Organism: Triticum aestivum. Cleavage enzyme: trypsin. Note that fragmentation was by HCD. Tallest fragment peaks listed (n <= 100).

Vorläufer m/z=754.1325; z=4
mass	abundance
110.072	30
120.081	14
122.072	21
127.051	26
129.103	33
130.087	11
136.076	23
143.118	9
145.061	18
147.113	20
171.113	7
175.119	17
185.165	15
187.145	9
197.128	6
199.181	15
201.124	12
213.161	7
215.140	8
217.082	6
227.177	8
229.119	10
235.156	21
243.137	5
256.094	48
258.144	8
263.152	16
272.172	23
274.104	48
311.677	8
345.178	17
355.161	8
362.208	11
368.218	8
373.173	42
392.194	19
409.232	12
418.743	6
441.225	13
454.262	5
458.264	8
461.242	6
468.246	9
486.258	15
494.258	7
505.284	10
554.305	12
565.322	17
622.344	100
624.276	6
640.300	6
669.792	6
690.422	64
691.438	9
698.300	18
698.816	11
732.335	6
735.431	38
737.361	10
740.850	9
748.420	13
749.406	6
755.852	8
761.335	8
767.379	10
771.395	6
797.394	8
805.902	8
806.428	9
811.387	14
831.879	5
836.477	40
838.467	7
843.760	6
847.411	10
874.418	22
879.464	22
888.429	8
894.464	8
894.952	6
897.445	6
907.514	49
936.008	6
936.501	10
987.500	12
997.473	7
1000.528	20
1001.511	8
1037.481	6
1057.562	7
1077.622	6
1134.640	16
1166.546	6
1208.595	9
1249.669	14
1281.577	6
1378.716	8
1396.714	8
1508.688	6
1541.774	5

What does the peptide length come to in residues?
29 residues long.

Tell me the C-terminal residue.
R, that is, arginine.

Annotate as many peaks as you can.
y1	175.119
y2	272.172
y3	409.232
y5	565.322
y6	622.344
y6(2+)	311.677
y7	735.431
y7(2+)	368.218
y8	836.477
y8(2+)	418.743
y9	907.514
y9(2+)	454.262
y11	1077.622
y12	1134.640
y13	1249.669
y14	1378.716
y15	1541.774
b2	145.061
b3	274.104
b4	373.173
b5	486.258
b8	771.395
b19(2+)	997.473
b2-H2O	127.051
b3-H2O	256.094
b4-H2O	355.161
b5-H2O	468.246
b16-NH3(2+)	874.418
a4	345.178
a5	458.264
int(LG-CO)	143.118
int(LG)	171.113
int(VI-CO)	185.165
int(TL-CO)	187.145
int(TL-H2O)	197.128
int(IL-CO)	199.181
int(EV-CO)	201.124
int(VI)	213.161
int(TL)	215.140
int(SE)	217.082
int(IL)	227.177
int(EV)	229.119
imm H	110.072
imm Y	136.076

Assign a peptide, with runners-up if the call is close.
GSEVILGDNSHIHIYEN(deam)GGIATLGGVHPR
Match confidence: 0.98
Close rivals: n/a

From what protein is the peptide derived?
low-specificity L-threonine aldolase (CAMPLR22A2D_LOCUS3805, A0A7H4LKQ2), residues 78 to 106 (not unique: other genes encoding it, 1).

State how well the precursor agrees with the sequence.
The calculated m/z comes out at 754.1336, for an error of -1.5 ppm.

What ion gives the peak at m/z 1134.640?
Peak m/z 1134.640 -> y12: the last 12 residues (GGIATLGGVHPR), charge 1+.

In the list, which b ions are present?
b2, b3, b4, b5, b8 and b19.